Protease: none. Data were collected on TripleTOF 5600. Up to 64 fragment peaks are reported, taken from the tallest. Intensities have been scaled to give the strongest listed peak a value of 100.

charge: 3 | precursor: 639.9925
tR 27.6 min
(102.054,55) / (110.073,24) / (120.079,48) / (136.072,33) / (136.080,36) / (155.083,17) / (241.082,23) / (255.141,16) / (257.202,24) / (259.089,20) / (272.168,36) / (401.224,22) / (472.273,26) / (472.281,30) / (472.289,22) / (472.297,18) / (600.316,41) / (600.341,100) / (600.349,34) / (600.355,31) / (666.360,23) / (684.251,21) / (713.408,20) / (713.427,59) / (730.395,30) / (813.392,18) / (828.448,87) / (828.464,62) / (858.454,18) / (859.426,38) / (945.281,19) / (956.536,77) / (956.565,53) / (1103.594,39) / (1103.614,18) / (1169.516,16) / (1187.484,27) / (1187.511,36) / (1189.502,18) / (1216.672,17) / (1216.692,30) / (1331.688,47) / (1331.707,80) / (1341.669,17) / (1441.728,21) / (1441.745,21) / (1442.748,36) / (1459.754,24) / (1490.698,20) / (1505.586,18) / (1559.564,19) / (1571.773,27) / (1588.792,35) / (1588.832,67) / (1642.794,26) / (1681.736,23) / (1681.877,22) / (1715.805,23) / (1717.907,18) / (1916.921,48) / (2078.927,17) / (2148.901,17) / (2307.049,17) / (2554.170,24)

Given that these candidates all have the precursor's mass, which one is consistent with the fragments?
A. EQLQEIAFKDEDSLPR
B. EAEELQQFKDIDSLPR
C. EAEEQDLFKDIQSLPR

C fits best.

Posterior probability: 99%
Ions assigned: 102.054 a1 | 120.079 imm. F | 241.082 internal EE-H2O | 255.141 y2-NH3 | 259.089 internal EE | 272.168 y2 | 472.289 y4 | 600.341 y10-NH3++ | 600.349 y5 | 666.360 y11++ | 684.251 b6-H2O | 713.427 y6 | 730.395 y12++ | 828.464 y7 | 859.426 y14++ | 956.565 y8 | 1103.614 y9 | 1187.511 b10-H2O | 1216.692 y10 | 1331.707 y11 | 1441.745 y12-H2O | 1442.748 y12-NH3 | 1459.754 y12 | 1571.773 y13-NH3 | 1588.832 y13 | 1717.907 y14